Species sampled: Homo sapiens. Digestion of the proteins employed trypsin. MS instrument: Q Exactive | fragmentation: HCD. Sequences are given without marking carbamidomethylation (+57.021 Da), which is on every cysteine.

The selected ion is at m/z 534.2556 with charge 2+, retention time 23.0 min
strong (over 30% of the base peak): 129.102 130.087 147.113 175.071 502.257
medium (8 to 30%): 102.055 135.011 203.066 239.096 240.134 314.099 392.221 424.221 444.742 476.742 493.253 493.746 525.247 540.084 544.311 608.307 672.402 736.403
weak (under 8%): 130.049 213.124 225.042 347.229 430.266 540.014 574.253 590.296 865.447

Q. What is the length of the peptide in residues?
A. Length: 9 residues.

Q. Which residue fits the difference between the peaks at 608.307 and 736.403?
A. Gap of 128.096 observed, consistent with residue mass 128.095 for lysine (K).

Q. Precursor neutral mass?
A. The m/z less the proton mass (1.00728), all multiplied by 2, is 1066.497 Da.

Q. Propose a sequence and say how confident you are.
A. DSEKNM(+15.99)SIK
ID confidence: 0.99
Next best: nothing close

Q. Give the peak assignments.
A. y1-H2O (129.102) | precursor-CH4SO++ (502.257) | y1 (147.113) | y1-NH3 (130.087) | a2 (175.071) | y5-CH4SO (544.311) | y6 (736.403) | y5 (608.307) | Imm-E (102.055) | y6-CH4SO (672.402) | y8-CH4SO++ (444.742) | y8++ (476.742) | b3-H2O (314.099) | b2 (203.066) | precursor-H2O++ (525.247) | y7-H2O++ (424.221) | y3 (347.229) | b5 (574.253) | y4-CH4SO (430.266) | y5-H2O (590.296) | y7 (865.447)

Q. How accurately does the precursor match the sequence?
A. Using the theoretical m/z of 534.2555, one obtains an error of +0.2 ppm.

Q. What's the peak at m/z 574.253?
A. Peak m/z 574.253 -> b5: the first 5 residues (DSEKN), charge 1+.

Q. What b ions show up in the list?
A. b2 and b5.

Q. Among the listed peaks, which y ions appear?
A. y1, y3, y5, y6, y7 and y8.